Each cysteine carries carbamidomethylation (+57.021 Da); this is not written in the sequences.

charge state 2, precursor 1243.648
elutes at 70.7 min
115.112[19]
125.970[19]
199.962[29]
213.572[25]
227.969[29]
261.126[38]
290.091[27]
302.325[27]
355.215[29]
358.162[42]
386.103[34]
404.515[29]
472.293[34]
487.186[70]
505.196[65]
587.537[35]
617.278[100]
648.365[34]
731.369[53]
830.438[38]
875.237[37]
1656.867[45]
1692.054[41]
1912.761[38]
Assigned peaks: 617.278 = y5 | 1656.867 = y15 | 358.162 = b3 +EDL | 505.196 = b4 +M[+15.9949] | 731.369 = b6 +IL | 830.438 = b7 +V | 487.186 = b4-18 | 261.126 = LM[+15.9949] internal
Top hit: EDLM[+15.9949]ILVAELIDKVLSAPEDEK
Match probability: 0.60
Next best: other - 0.40
Observed mass: 2485.281 Da

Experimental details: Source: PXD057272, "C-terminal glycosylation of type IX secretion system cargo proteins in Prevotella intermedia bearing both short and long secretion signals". Sample source (organism): Prevotella intermedia ATCC 25611 = DSM 20706. Digest: trypsin. Instrument for these spectra: Orbitrap Fusion Lumos.